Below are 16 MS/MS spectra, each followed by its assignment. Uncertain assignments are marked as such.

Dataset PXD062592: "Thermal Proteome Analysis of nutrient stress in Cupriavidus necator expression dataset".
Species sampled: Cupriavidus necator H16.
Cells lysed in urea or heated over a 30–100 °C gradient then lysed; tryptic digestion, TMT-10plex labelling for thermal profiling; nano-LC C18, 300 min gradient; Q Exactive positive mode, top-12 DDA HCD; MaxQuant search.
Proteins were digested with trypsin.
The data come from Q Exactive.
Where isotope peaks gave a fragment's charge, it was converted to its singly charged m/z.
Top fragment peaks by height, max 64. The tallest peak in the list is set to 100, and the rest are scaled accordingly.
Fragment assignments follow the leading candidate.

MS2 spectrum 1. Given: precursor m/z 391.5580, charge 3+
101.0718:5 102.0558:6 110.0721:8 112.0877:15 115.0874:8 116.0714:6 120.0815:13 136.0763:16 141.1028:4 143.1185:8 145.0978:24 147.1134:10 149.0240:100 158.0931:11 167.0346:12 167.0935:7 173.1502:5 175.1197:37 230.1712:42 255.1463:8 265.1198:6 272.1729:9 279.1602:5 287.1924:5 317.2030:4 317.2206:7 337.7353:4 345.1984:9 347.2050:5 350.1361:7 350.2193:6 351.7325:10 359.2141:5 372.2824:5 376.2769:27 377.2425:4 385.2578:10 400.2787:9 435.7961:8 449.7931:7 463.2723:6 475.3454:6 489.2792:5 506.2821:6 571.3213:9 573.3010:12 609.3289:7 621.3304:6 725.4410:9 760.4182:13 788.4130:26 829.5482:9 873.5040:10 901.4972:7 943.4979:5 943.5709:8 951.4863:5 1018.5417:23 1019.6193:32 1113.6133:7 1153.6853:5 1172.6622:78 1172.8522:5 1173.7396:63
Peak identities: 175.1197 y1 +R; 272.1729 y2 +P; 385.2578 y3 +L; 571.3213 y5 +GE; 317.2030 b1 +[TMT6plex]-S; 788.4130 b5; 901.4972 b6 +L; 158.0931 y1-NH3; 255.1463 y2-NH3; 760.4182 a5; 873.5040 a6; 1172.6622 precursor; 102.0558 imm(E); 112.0877 imm(R-NH3); 230.1712 tag ion
Peptide: [TMT6plex]-SERGELPR [medium]

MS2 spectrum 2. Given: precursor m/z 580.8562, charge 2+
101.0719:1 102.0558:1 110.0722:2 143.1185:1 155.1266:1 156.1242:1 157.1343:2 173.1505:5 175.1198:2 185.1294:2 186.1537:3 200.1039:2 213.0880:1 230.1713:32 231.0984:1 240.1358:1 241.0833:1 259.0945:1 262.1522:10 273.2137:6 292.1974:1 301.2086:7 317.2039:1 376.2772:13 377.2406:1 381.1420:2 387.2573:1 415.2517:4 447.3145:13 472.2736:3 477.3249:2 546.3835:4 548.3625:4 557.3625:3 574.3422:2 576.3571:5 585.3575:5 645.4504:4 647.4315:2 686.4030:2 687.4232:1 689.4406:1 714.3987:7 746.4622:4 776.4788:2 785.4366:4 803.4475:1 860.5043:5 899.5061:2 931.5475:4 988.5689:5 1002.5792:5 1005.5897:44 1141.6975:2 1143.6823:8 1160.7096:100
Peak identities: 376.2772 y1 +K[TMT6plex]; 447.3145 y2 +A; 576.3571 y3 +E; 689.4406 y4 +L; 746.4622 y5 +G; 860.5043 y6 +N; 301.2086 b1 +[TMT6plex]-A; 415.2517 b2 +N; 472.2736 b3 +G; 585.3575 b4 +L; 714.3987 b5 +E; 785.4366 b6 +A; 273.2137 a1; 387.2573 a2; 557.3625 a4; 686.4030 a5; 1160.7096 precursor; 102.0558 imm(E); 230.1713 tag ion
Peptide: [TMT6plex]-ANGLEAK[TMT6plex] [fairly high]
Calculated monoisotopic mass: 1159.6967 Da
Matched intensity: 62%
Backbone bonds with an ion: 6 of 6
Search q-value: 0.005
Protein: Trigger factor (tig, Q0KBK5)
Location: 372-378

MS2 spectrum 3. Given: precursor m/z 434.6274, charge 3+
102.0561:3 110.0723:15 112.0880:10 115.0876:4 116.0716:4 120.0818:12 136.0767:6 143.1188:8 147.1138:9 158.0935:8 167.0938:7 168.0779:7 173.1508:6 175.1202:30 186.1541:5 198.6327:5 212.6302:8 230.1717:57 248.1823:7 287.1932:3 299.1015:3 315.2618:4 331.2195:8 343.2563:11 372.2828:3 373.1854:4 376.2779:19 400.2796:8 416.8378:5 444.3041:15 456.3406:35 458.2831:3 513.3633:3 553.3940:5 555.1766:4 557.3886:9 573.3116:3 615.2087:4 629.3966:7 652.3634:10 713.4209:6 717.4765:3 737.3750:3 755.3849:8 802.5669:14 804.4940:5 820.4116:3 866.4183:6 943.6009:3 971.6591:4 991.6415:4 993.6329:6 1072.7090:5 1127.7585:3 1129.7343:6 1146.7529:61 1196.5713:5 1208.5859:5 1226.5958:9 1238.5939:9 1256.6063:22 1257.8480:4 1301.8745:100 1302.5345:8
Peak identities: 175.1202 y1 +R; 444.3041 y3 +IR; 557.3886 y4 +L; 331.2195 b1 +[TMT6plex]-T; 971.6591 b5; 1127.7585 b6 +R; 158.0935 y1-NH3; 1301.8745 precursor; 112.0880 imm(R-NH3); 230.1717 tag ion
Peptide: [TMT6plex]-TGK[TMT6plex]LIRR [low]

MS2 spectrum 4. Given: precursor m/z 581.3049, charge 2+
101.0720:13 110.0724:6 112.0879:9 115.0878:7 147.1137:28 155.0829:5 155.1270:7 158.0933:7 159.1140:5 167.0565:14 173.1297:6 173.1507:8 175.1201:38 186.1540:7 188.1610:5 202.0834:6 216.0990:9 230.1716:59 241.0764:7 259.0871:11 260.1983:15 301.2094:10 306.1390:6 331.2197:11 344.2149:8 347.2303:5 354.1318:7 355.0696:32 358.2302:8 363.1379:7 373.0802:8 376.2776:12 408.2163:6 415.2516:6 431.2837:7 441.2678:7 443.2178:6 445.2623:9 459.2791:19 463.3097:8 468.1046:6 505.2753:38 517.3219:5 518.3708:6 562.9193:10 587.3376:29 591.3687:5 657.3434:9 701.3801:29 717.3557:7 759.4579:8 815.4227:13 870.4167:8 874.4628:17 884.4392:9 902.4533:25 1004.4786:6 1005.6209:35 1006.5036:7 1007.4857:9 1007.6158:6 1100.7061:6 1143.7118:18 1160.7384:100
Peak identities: 175.1201 y1 +R; 505.2753 y5; 717.3557 y7 +PD; 331.2197 b1 +[TMT6plex]-T; 445.2623 b2 +N; 657.3434 b4 +PD; 158.0933 y1-NH3; 870.4167 b7-H2O; 112.0879 imm(R-NH3); 230.1716 tag ion
Peptide: [TMT6plex]-TNPDGSSVR [low]

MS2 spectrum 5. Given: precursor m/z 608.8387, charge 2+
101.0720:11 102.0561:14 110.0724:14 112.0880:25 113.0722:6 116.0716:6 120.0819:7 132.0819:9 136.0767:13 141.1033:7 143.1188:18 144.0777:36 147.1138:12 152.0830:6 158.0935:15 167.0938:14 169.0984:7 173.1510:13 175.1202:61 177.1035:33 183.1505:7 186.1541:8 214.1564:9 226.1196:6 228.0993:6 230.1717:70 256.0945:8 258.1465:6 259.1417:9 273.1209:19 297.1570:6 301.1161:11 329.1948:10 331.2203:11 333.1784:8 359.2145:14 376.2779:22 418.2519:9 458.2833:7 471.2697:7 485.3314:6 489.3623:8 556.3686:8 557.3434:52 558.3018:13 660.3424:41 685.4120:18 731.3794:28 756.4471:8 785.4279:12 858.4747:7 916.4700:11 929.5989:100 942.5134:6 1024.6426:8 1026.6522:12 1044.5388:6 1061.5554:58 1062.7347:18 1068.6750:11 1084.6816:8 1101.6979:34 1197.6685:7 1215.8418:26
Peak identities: 175.1202 y1 +R; 557.3434 y5; 858.4747 y8 +VSD; 359.2145 b1 +[TMT6plex]-E; 458.2833 b2 +V; 660.3424 b4 +SD; 731.3794 b5 +A; 158.0935 y1-NH3; 259.1417 y2-NH3; 331.2203 a1; 102.0561 imm(E); 112.0880 imm(R-NH3); 230.1717 tag ion
Peptide: [TMT6plex]-EVSDAPITR [medium]

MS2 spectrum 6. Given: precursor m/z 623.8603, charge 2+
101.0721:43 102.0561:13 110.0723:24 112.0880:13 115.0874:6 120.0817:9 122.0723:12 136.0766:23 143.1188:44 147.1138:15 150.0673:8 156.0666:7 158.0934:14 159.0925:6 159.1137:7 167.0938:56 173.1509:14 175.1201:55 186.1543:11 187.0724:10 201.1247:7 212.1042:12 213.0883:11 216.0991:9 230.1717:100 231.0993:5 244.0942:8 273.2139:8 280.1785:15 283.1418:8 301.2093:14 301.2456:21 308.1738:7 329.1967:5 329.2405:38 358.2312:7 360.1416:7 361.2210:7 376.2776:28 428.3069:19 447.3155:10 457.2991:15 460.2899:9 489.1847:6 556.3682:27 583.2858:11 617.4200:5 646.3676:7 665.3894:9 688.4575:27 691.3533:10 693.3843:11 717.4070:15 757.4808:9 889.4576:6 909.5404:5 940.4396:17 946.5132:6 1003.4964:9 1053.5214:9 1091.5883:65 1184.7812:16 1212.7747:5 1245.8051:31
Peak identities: 175.1201 y1 +R; 691.3533 y6; 946.5132 y9 +GVV; 301.2093 b1 +[TMT6plex]-A; 358.2312 b2 +G; 457.2991 b3 +V; 556.3682 b4 +V; 909.5404 b8; 158.0934 y1-NH3; 273.2139 a1; 112.0880 imm(R-NH3); 136.0766 imm(Y); 230.1717 tag ion
Peptide: [TMT6plex]-AGVVPNAAYR [medium]

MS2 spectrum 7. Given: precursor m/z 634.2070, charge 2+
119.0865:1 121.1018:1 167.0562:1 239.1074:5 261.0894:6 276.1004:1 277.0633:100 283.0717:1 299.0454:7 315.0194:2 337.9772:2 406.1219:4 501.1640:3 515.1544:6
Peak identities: no assignments
Peptide: unidentified

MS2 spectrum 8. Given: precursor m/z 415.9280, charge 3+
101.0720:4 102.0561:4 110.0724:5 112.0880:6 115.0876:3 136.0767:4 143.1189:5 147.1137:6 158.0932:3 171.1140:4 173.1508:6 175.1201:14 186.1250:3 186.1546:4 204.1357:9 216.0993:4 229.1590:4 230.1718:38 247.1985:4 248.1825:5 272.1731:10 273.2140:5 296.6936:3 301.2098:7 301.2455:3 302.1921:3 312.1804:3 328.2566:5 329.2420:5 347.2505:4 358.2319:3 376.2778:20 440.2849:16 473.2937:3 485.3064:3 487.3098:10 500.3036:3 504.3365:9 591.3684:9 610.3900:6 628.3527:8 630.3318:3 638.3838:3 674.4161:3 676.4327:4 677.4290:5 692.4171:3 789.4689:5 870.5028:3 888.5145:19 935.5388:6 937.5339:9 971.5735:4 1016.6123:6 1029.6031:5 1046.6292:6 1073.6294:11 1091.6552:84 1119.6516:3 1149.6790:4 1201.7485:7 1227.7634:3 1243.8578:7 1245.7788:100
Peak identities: 376.2778 y1 +K[TMT6plex]; 504.3365 y2 +Q; 591.3684 y3 +S; 692.4171 y4 +T; 789.4689 y5 +P; 473.2937 y6²⁺ +R; 301.2098 b1 +[TMT6plex]-A; 229.1590 b2²⁺ +R; 870.5028 b6; 487.3098 y2-NH3; 440.2849 b2-NH3; 638.3838 b4-NH3; 273.2140 a1; 1245.7788 precursor; 101.0720 imm(Q); 112.0880 imm(R-NH3); 230.1718 tag ion
Peptide: [TMT6plex]-ARPTSQK[TMT6plex] [high]
Calculated monoisotopic mass: 1244.7607 Da
Matched intensity: 43%
Backbone bonds with an ion: 6 of 6
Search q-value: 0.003
Protein: Predicted RNA-binding protein containing KH domain (H16_A2449, Q0K8Y3)
Location: 156-162

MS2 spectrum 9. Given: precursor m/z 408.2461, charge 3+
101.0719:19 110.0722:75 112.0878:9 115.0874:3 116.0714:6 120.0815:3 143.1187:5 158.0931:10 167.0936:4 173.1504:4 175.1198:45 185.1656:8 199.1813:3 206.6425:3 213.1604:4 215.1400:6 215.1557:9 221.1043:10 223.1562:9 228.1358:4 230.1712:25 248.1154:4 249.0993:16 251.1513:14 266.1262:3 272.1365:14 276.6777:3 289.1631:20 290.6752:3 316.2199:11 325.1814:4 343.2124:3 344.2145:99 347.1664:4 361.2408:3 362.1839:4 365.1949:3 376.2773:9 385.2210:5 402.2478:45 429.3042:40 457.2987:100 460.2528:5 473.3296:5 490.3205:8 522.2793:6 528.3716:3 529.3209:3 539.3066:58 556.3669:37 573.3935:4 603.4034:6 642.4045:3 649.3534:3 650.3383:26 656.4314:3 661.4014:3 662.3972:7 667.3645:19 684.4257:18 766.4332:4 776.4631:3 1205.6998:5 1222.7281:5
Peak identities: 175.1198 y1 +R; 289.1631 y2 +N; 402.2478 y3 +L; 539.3066 y4 +H; 667.3645 y5 +Q; 766.4332 y6 +V; 344.2145 b1 +[TMT6plex]-N; 457.2987 b2 +I; 556.3669 b3 +V; 684.4257 b4 +Q; 158.0931 y1-NH3; 272.1365 y2-NH3; 385.2210 y3-NH3; 522.2793 y4-NH3; 650.3383 y5-NH3; 316.2199 a1; 429.3042 a2; 528.3716 a3; 656.4314 a4; 1222.7281 precursor; 185.1656 int. IV-CO; 213.1604 int. IV; 223.1562 int. HL-CO; 228.1358 int. VQ; 251.1513 int. HL; 266.1262 int. QH; 365.1949 int. VQH; 101.0719 imm(Q); 110.0722 imm(H); 112.0878 imm(R-NH3); 230.1712 tag ion
Peptide: [TMT6plex]-NIVQHLNR [high]
Calculated monoisotopic mass: 1221.7145 Da
Matched intensity: 82%
Backbone bonds with an ion: 7 of 7
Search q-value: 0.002

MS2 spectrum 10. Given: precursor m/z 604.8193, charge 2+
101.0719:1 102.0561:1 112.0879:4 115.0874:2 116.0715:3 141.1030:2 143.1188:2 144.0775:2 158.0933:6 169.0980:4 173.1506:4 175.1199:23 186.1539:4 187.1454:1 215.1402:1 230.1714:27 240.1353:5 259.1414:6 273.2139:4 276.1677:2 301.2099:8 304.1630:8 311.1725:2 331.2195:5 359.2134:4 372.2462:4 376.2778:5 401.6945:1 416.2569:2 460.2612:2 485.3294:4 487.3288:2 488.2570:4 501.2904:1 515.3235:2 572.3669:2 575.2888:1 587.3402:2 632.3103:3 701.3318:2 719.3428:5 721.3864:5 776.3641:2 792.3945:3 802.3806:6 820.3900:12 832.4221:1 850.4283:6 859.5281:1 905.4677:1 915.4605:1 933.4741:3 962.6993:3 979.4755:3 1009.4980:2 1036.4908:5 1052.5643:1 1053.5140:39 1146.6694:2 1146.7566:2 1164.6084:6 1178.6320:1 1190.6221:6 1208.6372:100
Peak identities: 175.1199 y1 +R; 276.1677 y2 +T; 721.3864 y7; 850.4283 y8 +E; 359.2134 b1 +[TMT6plex]-E; 488.2570 b2 +E; 575.2888 b3 +S; 632.3103 b4 +G; 719.3428 b5 +S; 820.3900 b6 +T; 933.4741 b7 +I; 158.0933 y1-NH3; 259.1414 y2-NH3; 832.4221 y8-H2O; 701.3318 b5-H2O; 802.3806 b6-H2O; 915.4605 b7-H2O; 331.2195 a1; 460.2612 a2; 792.3945 a6; 1208.6372 precursor; 102.0561 imm(E); 112.0879 imm(R-NH3); 230.1714 tag ion
Peptide: [TMT6plex]-EESGSTITR [high]
Calculated monoisotopic mass: 1207.6247 Da
Matched intensity: 60%
Backbone bonds with an ion: 8 of 8
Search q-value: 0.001
Protein: Valine--tRNA ligase (valS, Q0K841)
Location: 125-133

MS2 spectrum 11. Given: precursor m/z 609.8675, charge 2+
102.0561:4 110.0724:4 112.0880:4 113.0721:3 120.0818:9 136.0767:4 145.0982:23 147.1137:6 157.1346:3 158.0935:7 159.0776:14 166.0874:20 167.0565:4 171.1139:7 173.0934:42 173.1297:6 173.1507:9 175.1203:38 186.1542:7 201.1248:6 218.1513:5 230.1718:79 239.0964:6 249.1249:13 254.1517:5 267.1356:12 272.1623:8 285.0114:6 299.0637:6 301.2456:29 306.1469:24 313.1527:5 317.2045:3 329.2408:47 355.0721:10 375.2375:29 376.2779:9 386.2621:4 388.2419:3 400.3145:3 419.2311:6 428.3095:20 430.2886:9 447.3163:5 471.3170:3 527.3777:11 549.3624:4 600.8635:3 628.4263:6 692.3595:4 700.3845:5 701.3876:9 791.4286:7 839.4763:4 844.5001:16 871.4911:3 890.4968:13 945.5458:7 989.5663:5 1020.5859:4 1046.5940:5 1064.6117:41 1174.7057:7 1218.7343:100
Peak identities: 175.1203 y1 +R; 375.2375 y3 +TV; 692.3595 y6 +TTD; 791.4286 y7 +V; 890.4968 y8 +V; 329.2408 b1 +[TMT6plex]-V; 428.3095 b2 +V; 527.3777 b3 +V; 628.4263 b4 +T; 844.5001 b6 +TD; 945.5458 b7 +T; 158.0935 y1-NH3; 301.2456 a1; 400.3145 a2; 600.8635 precursor-H2O²⁺; 1218.7343 precursor; 112.0880 imm(R-NH3); 230.1718 tag ion
Peptide: [TMT6plex]-VVVTTDTVR [fairly high]
Calculated monoisotopic mass: 1217.7182 Da
Matched intensity: 52%
Backbone bonds with an ion: 7 of 8
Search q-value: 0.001
Protein: Membrane protein insertase YidC (yidC, Q0K5C1)
Location: 85-93

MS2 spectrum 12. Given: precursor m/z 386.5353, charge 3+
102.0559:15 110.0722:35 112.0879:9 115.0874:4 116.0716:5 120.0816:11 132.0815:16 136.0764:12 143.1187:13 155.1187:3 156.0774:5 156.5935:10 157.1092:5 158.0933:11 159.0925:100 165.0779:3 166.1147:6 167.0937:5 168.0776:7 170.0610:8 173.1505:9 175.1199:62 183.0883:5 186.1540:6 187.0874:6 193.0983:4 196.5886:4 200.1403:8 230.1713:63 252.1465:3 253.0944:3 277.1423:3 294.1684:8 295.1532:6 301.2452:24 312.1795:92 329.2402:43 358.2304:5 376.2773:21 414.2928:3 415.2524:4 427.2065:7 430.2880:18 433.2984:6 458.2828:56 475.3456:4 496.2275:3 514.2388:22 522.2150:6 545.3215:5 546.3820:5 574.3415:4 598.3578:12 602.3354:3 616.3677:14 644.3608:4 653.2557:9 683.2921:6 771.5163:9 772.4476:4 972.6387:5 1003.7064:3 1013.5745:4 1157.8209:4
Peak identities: 175.1199 y1 +R; 312.1795 y2 +H; 156.5935 y2²⁺; 427.2065 y3 +D; 514.2388 y4 +S; 329.2402 b1 +[TMT6plex]-V; 458.2828 b2 +E; 644.3608 b3 +W; 157.1092 y1-H2O; 158.0933 y1-NH3; 294.1684 y2-H2O; 295.1532 y2-NH3; 496.2275 y4-H2O; 683.2921 y5-NH3; 301.2452 a1; 430.2880 a2; 616.3677 a3; 253.0944 int. DH; 102.0559 imm(E); 110.0722 imm(H); 112.0879 imm(R-NH3); 159.0925 imm(W); 230.1713 tag ion
Peptide: [TMT6plex]-VEWSDHR [fairly high]
Calculated monoisotopic mass: 1156.5828 Da
Matched intensity: 70%
Backbone bonds with an ion: 6 of 6
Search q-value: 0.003
Protein: GMP synthase [glutamine-hydrolyzing] (guaA, Q0KA43)
Location: 95-101

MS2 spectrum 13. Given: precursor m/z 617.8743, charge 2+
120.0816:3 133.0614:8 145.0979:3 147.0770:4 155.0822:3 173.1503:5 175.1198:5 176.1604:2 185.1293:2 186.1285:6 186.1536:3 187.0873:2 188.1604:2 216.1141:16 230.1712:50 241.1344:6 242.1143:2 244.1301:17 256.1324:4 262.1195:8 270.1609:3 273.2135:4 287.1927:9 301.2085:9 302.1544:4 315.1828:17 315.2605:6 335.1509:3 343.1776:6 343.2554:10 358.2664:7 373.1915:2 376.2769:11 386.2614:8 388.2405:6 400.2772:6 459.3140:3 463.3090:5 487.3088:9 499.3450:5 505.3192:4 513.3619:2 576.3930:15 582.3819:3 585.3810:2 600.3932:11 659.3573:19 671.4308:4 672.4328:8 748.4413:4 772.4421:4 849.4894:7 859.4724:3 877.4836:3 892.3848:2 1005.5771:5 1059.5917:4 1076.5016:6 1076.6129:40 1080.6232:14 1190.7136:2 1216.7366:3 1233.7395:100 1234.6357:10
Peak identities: 376.2769 y1 +K[TMT6plex]; 463.3090 y2 +S; 576.3930 y3 +L; 748.4413 y5 +GD; 849.4894 y6 +T; 287.1927 b1 +[TMT6plex]-G; 386.2614 b2 +V; 487.3088 b3 +T; 659.3573 b5 +GD; 772.4421 b6 +L; 859.4724 b7 +S; 358.2664 a2; 459.3140 a3; 230.1712 tag ion
Peptide: [TMT6plex]-GVTGDLSK[TMT6plex] [medium]

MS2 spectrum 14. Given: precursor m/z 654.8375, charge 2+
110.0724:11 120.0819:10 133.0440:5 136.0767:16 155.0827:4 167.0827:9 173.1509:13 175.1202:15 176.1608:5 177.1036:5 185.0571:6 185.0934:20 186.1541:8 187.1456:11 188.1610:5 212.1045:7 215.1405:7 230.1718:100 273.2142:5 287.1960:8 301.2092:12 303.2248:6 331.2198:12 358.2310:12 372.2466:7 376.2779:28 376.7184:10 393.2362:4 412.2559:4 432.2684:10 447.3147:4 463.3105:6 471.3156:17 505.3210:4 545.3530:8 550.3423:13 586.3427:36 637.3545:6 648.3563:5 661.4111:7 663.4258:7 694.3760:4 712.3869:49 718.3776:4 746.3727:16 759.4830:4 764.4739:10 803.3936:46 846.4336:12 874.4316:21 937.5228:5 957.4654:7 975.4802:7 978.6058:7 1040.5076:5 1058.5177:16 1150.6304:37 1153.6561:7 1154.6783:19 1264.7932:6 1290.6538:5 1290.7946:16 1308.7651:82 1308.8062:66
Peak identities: no assignments
Peptide: not identified

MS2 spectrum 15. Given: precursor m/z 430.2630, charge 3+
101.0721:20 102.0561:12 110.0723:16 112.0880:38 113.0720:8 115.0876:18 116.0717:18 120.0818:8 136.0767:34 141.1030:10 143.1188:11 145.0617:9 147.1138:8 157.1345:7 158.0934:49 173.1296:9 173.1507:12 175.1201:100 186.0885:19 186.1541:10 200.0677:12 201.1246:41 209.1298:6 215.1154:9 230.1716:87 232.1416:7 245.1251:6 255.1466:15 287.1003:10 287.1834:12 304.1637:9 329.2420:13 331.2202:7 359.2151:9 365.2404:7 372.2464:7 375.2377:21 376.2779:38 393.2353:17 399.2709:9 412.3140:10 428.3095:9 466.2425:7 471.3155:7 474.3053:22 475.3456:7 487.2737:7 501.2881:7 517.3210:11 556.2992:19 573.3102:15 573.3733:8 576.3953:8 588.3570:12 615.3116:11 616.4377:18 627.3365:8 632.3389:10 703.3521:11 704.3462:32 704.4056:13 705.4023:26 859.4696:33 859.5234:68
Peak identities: no assignments
Peptide: not identified

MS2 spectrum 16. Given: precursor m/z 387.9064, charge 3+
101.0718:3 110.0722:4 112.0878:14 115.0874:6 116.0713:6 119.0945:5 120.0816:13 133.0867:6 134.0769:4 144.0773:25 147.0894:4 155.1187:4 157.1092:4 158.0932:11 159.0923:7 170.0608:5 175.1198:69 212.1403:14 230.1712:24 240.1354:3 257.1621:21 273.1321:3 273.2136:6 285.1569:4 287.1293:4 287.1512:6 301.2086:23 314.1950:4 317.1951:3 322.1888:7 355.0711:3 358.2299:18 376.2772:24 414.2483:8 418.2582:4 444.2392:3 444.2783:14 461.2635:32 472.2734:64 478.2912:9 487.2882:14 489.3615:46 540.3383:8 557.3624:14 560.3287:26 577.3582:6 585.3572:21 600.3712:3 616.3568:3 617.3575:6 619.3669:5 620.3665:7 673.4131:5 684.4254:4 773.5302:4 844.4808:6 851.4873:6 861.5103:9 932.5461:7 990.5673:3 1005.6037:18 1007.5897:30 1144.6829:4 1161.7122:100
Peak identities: 175.1198 y1 +R; 478.2912 y3 +FR; 577.3582 y4 +V; 861.5103 y7 +GNL; 301.2086 b1 +[TMT6plex]-A; 358.2299 b2 +G; 472.2734 b3 +N; 585.3572 b4 +L; 684.4254 b5 +V; 157.1092 y1-H2O; 158.0932 y1-NH3; 314.1950 y2-NH3; 461.2635 y3-NH3; 560.3287 y4-NH3; 673.4131 y5-NH3; 844.4808 y7-NH3; 273.2136 a1; 444.2783 a3; 557.3624 a4; 1161.7122 precursor; 285.1569 int. GNL; 112.0878 imm(R-NH3); 120.0816 imm(F); 230.1712 tag ion
Peptide: [TMT6plex]-AGNLVFRR [fairly high]
Calculated monoisotopic mass: 1160.6981 Da
Matched intensity: 59%
Backbone bonds with an ion: 6 of 7
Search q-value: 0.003
Protein: CoA transferase subunit A (H16_A1331, Q0KC00)
Location: 163-170